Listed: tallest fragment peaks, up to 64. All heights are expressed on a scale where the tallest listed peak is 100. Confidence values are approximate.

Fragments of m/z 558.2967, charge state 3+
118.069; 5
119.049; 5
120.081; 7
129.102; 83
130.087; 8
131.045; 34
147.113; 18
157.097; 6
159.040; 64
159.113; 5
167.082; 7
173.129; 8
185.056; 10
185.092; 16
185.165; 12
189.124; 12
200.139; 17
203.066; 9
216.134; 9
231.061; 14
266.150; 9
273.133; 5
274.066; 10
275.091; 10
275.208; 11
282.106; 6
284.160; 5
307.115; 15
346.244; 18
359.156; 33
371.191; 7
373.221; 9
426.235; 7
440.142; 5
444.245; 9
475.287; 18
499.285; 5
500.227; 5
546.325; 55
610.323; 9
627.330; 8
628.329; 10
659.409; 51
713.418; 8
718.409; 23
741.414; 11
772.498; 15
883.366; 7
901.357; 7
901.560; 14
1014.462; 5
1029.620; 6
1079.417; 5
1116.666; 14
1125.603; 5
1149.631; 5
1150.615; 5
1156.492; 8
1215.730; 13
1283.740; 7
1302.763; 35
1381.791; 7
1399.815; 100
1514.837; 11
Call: [Carbamyl]-DDPSVSKEILAEAKK, 85%
Molecular formula: C71H121N19O27 | Theoretical neutral mass: 1671.8679 Da | Cleavages seen: 12 of 14 | Organism: Staphylococcus aureus | Neutral mass: 1671.868 Da | Order not fixed by the main ion series: S6-E8
Peak identities: {"129.10": "y1-H2O", "130.09": "y1-NH3", "131.05": "a1", "147.11": "y1", "157.10": "int. PS-CO", "159.04": "b1", "167.08": "int. PS-H2O", "185.09": "int. PS", "200.14": "int. AK", "216.13": "int. SK", "266.15": "int. PSV-H2O", "274.07": "b2", "275.21": "y2", "284.16": "int. PSV", "346.24": "y3", "371.19": "int. PSVS", "440.14": "b4-H2O", "444.25": "int. VSKE", "475.29": "y4", "499.29": "int. PSVSK", "546.33": "y5", "628.33": "int. PSVSKE", "659.41": "y6", "772.50": "y7", "1116.67": "y10", "1215.73": "y11", "1302.76": "y12", "1399.82": "y13", "1514.84": "y14"}

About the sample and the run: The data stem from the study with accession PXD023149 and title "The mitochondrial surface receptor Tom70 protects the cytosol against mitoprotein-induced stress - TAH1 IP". The sample analysed here came from Saccharomyces cerevisiae. The sample: material: cell lysate; extract: GFP-Trap immunoprecipitate. The peptides come from proteins digested with trypsin. The peptides were measured on Q Exactive HF. Note that fragments of known charge are reported as if singly charged.